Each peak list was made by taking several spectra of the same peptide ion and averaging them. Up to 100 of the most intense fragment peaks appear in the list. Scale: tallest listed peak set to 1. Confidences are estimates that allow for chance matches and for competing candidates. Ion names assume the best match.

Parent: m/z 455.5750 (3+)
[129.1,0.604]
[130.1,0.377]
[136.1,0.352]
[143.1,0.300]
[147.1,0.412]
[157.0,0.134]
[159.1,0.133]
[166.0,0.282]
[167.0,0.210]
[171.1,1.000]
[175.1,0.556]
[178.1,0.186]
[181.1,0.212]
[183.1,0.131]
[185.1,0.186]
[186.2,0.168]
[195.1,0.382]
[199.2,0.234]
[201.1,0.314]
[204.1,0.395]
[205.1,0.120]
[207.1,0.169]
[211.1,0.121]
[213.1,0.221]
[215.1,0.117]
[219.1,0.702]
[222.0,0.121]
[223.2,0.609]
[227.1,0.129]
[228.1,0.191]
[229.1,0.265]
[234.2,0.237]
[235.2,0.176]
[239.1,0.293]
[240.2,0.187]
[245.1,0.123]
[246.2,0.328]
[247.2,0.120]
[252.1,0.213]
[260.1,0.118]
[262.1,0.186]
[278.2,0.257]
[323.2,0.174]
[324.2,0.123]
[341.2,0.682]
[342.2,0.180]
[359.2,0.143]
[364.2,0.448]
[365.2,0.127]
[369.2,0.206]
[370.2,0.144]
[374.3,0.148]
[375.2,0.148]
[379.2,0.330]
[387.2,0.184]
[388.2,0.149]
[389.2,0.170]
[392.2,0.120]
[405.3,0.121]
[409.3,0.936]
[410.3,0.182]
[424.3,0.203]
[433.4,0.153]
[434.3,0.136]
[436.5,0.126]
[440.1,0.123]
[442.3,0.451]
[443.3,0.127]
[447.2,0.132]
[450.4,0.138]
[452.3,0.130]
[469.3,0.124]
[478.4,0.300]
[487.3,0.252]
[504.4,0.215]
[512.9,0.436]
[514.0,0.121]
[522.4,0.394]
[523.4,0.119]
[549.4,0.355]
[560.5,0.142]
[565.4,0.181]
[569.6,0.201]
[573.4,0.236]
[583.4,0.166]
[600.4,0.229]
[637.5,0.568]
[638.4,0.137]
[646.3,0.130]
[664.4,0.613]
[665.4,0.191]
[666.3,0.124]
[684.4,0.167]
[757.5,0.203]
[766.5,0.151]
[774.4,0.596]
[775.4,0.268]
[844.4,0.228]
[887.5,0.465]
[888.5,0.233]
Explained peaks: {"y1": 147.1, "y2": 204.1, "y4": 442.3, "y5": 573.4, "y7": 774.4, "y8": 887.5, "y10++": 569.6, "b3": 228.1, "b5": 478.4, "y1-H2O": 129.1, "y4-H2O": 424.3, "b4-H2O or y3-H2O": 323.2, "y3 or b4": 341.2, "y9++ or b10++": 512.9, "y4 iso1": 443.3, "y7 iso1": 775.4, "y8 iso1": 888.5}
Matches:
1) GGLLHISNMTHGK | 99%
Explained intensity: 23%; Order not shown by the fragments: G1-L3, L4-H5, S7-N8, T10-H11

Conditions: The biological source of the sample is Zea mays. Fragmentation type: HCD. MS2 resolution: low (0.5 m/z tolerance).